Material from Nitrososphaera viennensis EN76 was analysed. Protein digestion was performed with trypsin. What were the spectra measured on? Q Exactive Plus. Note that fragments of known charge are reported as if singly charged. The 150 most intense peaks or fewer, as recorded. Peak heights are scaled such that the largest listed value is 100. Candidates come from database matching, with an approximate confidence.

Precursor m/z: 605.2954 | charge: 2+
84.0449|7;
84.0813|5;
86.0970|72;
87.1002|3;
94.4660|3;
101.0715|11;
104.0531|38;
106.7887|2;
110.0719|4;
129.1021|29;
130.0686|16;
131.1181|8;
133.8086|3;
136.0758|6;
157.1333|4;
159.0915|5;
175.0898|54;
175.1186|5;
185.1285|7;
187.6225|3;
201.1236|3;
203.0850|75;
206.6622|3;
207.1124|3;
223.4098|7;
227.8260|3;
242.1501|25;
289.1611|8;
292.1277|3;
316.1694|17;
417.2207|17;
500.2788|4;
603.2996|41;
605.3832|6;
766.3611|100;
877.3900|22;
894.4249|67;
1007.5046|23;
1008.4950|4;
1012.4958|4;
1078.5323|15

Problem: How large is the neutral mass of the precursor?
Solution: Neutral mass = 2 × (m/z − 1.00728) = 1208.576 Da.

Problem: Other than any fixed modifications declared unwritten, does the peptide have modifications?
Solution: No, nothing to report.

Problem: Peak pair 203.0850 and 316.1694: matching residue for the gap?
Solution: They sit 113.0844 apart, and that matches leucine or isoleucine (L/I) (residue mass 113.0841).

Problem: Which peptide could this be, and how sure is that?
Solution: MALQYWQNR
Assignment confidence: firm
Next best: n/a

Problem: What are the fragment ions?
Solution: 84.0449: imm(Q-17), 86.0970: imm(L/I), 87.1002: imm(L/I) iso1, 101.0715: imm(Q), 104.0531: imm(M), 136.0758: imm(Y), 157.1333: internal AL-28, 159.0915: imm(W), 175.0898: a2, 175.1186: y1, 185.1285: internal AL, 203.0850: b2, 242.1501: internal LQ, 289.1611: y2, 292.1277: internal QY, 316.1694: b3, 417.2207: y3, 603.2996: y4, 766.3611: y5, 877.3900: y6-17, 894.4249: y6, 1007.5046: y7, 1078.5323: y8

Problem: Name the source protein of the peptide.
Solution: Adenosylmethionine-8-amino-7-oxononanoate aminotransferase (bioA, A0A060HGF1), residues 133 to 141.

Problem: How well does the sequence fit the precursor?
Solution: The expected m/z is 605.2953, making the error +0.2 ppm.